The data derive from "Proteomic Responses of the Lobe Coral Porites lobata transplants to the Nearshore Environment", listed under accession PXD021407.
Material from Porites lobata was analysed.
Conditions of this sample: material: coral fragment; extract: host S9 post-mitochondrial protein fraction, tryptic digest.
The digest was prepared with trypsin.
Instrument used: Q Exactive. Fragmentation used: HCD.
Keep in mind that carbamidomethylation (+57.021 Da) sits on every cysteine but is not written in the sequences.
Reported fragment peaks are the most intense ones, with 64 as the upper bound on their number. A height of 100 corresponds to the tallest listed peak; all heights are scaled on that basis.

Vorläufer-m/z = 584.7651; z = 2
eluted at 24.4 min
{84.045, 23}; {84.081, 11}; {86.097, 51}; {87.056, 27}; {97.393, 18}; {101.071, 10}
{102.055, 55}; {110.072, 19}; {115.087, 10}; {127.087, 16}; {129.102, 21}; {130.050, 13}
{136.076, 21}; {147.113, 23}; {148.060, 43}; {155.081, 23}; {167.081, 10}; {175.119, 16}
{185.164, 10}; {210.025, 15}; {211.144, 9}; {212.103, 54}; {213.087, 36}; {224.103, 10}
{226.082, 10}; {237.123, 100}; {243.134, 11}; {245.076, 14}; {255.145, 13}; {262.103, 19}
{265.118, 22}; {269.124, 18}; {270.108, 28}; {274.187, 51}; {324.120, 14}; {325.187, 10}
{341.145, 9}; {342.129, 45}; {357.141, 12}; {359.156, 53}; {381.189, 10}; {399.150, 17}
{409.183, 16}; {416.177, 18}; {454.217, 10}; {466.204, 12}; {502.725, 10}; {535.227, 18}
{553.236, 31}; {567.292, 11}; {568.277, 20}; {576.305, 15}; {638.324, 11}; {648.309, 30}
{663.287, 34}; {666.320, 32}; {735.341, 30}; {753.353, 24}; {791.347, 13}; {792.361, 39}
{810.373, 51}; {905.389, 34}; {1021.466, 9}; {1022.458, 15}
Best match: VDGHGSISGPNE
Probability: 0.99
Other candidates: n/a
Formula: C47H73N15O20
Error: +0.0 ppm
Cleavages seen: 9 of 11
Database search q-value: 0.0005
Protein's organism: Porites lobata
Neutral mass: 1167.516 Da
Cleavage: one end was not made by the enzyme
Stretches of unproven order: D2-H4
Explained peaks: 84.045 imm E-H2O | 86.097 imm L/I | 87.056 imm N | 102.055 imm E | 110.072 imm H | 127.087 internal GP-CO | 130.050 y1-H2O | 148.060 y1 | 155.081 internal GP | 212.103 internal PN | 245.076 y2-NH3 | 262.103 y2 | 269.124 internal GPN | 341.145 y3-H2O | 342.129 y3-NH3 | 359.156 y3 | 381.189 a4 | 399.150 y4-NH3 | 409.183 b4 | 416.177 y4 | 454.217 b10^2 | 466.204 b5 | 502.725 b11-NH3^2 | 535.227 y11^2 | 553.236 b6 | 638.324 a7 | 648.309 b7-H2O | 666.320 b7 | 735.341 b8-H2O | 753.353 b8 | 792.361 b9-H2O | 810.373 b9 | 1021.466 b11